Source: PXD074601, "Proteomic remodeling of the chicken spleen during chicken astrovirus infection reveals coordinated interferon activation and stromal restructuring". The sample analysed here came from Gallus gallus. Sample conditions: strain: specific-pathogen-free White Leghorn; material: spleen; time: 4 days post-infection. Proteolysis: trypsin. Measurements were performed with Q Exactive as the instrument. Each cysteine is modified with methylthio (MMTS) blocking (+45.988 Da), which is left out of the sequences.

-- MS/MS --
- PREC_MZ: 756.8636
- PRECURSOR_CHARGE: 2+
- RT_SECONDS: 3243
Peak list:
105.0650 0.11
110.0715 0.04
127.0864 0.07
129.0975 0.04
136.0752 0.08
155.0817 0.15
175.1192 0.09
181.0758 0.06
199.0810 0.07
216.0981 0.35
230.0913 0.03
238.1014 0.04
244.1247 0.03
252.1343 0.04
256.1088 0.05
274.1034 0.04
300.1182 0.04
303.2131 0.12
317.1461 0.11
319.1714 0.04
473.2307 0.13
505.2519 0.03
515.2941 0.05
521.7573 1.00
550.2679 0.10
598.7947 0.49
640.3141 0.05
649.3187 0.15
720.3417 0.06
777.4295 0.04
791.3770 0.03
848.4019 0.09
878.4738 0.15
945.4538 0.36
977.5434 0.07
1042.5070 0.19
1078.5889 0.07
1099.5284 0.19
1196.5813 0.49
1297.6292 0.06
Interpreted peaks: [(175.1192, "y1"), (319.1714, "y3"), (505.2519, "y4"), (720.3417, "y6"), (791.3770, "y7"), (848.4019, "y8"), (945.4538, "y9"), (473.2307, "y9 2+"), (1042.5070, "y10"), (521.7573, "y10 2+"), (1099.5284, "y11"), (550.2679, "y11 2+"), (1196.5813, "y12"), (598.7947, "y12 2+"), (1297.6292, "y13"), (649.3187, "y13 2+"), (216.0981, "b2"), (317.1461, "b3"), (640.3141, "y13-H2O 2+"), (300.1182, "b3-NH3"), (127.0864, "PG-CO internal"), (155.0817, "PG internal"), (252.1343, "PGP internal")]
Best hit: SQTPGPPGASQWGSR
Probability correct: 99%
Modified residues: none
Elemental formula: C64H97N21O22
Calculated monoisotopic mass: 1511.7117 Da
Precursor error: +0.6 ppm
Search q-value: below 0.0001
Protein's organism: Gallus gallus
Observed mass: 1511.713 Da